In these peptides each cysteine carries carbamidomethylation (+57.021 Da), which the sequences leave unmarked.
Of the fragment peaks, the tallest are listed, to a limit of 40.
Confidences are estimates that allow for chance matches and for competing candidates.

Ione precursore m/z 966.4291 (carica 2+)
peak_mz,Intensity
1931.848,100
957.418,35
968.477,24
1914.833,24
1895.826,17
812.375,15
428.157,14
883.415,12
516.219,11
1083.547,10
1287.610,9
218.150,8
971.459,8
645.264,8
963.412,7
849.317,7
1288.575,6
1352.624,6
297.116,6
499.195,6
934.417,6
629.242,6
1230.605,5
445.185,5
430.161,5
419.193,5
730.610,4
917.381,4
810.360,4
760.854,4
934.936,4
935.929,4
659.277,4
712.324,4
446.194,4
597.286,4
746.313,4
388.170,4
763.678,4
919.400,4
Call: QGQMAEGM(ox)LSAGGTDYTAK [highly likely]
Molecular formula: C78H126N22O31S2; Calculated mass: 1930.8401 Da; Mass error: +1.8 ppm; Cleavages seen: 8 of 18; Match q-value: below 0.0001; From protein: histidine kinase (cckA, A0A0H3C8Q4); Location: 137-155; Observed mass: 1930.844 Da; Order not fixed by the main ion series: Q1-M4, G7-M8, L9-S10, G12-T14, D15-T17, A18-K19
Labelled peaks: 1931.848 is prec, 957.418 is prec-H2O++, 812.375 is y8, 428.157 is b4-NH3, 883.415 is y9, 516.219 is b5, 218.150 is y2, 645.264 is b6, 849.317 is b8, 1352.624 is y14-CH4SO, 297.116 is b3-NH3, 499.195 is b5-NH3, 445.185 is b4, 419.193 is internal M(ox)LSA, 597.286 is y5

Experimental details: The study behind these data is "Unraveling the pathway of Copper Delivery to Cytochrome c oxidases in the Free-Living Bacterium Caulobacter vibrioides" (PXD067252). The specimen is from Caulobacter vibrioides NA1000. The sample: strain: NA1000; material: whole cells. The protease used was trypsin. These spectra were measured on timsTOF Pro.